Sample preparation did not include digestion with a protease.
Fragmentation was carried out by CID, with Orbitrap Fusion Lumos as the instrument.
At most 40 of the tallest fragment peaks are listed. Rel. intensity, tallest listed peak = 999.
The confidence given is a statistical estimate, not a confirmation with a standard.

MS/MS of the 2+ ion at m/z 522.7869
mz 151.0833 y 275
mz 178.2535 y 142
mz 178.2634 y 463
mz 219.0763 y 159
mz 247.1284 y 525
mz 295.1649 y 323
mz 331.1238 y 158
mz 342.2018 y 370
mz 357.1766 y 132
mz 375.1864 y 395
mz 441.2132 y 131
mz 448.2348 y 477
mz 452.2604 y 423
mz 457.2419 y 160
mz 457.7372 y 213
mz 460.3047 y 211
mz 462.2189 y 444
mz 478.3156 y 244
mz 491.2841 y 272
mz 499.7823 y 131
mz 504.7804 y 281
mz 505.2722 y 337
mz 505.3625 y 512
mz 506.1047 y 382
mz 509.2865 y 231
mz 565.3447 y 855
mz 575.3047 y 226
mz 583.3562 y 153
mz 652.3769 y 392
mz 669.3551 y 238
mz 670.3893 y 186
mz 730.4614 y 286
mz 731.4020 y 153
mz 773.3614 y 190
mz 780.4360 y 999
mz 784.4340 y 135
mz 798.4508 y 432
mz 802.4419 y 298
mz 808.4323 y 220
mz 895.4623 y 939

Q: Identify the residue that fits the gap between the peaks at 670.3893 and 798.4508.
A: The observed gap, 128.0615, agrees with the residue mass of glutamine (Q), 128.0586.

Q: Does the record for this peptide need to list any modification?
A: No modifications to list.

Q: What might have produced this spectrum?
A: EIARISQDL
Assignment confidence: 99%

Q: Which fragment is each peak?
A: 247.1284 (y2), 331.1238 (internal-SQD), 357.1766 (y3-H2O), 375.1864 (y3), 448.2348 (b8-H2O²⁺), 452.2604 (b4-H2O), 457.2419 (b8²⁺), 462.2189 (y4), 565.3447 (b5-H2O), 575.3047 (y5), 583.3562 (b5), 652.3769 (b6-H2O), 670.3893 (b6), 731.4020 (y6), 780.4360 (b7-H2O), 784.4340 (y7-H2O), 798.4508 (b7), 802.4419 (y7), 895.4623 (b8-H2O)

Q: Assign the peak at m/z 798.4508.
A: For m/z 798.4508, the assignment is b7: the first 7 residues (EIARISQ), charge 1+.

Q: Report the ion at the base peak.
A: That's b7-H2O at m/z 780.4360, in other words the first 7 residues (EIARISQ), charge 1+ after loss of water.

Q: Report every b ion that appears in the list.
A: b5, b6, b7 and b8.